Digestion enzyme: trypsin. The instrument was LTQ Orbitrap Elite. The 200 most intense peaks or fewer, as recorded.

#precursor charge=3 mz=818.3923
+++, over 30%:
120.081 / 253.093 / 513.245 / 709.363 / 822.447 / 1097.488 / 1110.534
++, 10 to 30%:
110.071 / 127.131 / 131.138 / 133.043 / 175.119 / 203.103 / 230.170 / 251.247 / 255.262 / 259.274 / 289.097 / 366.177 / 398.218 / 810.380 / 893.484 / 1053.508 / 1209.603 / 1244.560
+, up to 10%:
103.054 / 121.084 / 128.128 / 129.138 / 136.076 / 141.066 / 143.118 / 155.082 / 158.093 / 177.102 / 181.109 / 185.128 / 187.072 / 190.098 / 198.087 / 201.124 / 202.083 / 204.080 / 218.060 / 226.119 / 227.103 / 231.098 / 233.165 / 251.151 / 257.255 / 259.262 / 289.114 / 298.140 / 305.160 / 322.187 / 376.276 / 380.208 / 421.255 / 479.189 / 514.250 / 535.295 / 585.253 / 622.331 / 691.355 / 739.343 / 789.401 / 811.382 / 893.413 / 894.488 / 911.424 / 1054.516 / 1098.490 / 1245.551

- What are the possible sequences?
  FLHDPEATEGFVGC[Carbamidomethyl]ALSSNVFR [99%]

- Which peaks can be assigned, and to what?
  175.119 is y1+; 322.187 is y2+; 421.255 is y3+; 535.295 is y4+; 622.331 is y5+; 709.363 is y6+; 822.447 is y7+; 893.484 is y8+; 1053.508 is y9+; 1110.534 is y10+; 1209.603 is y11+; 398.218 is b3+; 513.245 is b4+; 739.343 is b6+; 810.380 is b7+; 911.424 is b8+; 1097.488 is b10+; 1244.560 is b11+; 158.093 is y1-NH3+; 305.160 is y2-NH3+; 691.355 is y6-H2O+; 380.208 is b3-H2O+; 893.413 is b8-H2O+; 233.165 is a2+; 185.128 is int AL; 187.072 is int EG; 201.124 is int LS; 202.083 is int SN; 203.103 is int TE-CO; 218.060 is int GC[Carbamidomethyl]; 227.103 is int PE; 231.098 is int TE; 251.151 is int LH; 253.093 is int HD; 289.097 is int GC[Carbamidomethyl]A; 289.114 is int SSN; 298.140 is int PEA; 366.177 is int LHD; 479.189 is int HDPE; 585.253 is int PEATEG; 110.071 is H immonium; 120.081 is F immonium; 133.043 is C(cam) immonium; 127.131 is reporter ion; 128.128 is reporter ion; 129.138 is reporter ion; 131.138 is reporter ion; 121.084 is F immonium isotope; 514.250 is b4+ isotope; 811.382 is b7+ isotope; 894.488 is y8+ isotope; 1054.516 is y9+ isotope; 1098.490 is b10+ isotope

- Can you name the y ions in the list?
  y1, y2, y3, y4, y5, y6, y7, y8, y9, y10 and y11.